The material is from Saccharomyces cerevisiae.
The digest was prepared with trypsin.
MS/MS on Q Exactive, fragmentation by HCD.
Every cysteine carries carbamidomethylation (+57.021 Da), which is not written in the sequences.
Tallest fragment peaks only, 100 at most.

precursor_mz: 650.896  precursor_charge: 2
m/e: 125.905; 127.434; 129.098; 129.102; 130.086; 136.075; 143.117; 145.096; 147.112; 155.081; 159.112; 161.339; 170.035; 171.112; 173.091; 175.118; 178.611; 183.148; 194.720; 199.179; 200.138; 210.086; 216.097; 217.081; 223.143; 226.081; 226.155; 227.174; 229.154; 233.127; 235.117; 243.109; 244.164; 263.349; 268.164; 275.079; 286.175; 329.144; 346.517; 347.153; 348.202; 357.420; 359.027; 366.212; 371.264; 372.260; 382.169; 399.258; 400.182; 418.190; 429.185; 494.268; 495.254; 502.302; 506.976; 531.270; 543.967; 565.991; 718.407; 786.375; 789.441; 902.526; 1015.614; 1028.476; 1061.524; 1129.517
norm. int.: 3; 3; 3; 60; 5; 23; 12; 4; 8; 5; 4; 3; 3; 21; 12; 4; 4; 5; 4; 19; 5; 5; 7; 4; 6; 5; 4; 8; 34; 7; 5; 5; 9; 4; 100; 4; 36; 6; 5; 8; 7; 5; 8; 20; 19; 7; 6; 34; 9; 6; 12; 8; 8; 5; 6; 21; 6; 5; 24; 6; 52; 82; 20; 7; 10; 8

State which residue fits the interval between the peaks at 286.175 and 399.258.
Delta = 113.083; match: leucine or isoleucine (L/I) (residue mass 113.084).

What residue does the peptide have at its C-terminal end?
Lysine, K.

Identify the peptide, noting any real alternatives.
ATLILASSTAKPK
How sure: almost certain, 99%

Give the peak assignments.
mz,ion
129.102,y1-H2O
130.086,y1-NH3
145.096,a2
147.112,y1
155.081,b2-H2O
173.091,b2
199.179,internal-LI-CO
200.138,internal-AK
226.155,y2-H2O
227.174,internal-LI
244.164,y2
268.164,b3-H2O
286.175,b3
347.153,internal-ASST
371.264,a4
372.260,y3
399.258,b4
718.407,y7
789.441,y8
902.526,y9
1015.614,y10

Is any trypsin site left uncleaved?
Missed cleavages: none.

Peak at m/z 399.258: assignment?
m/z: 399.258 | Ion: b4 | Description: the first 4 residues (ATLI), charge 1+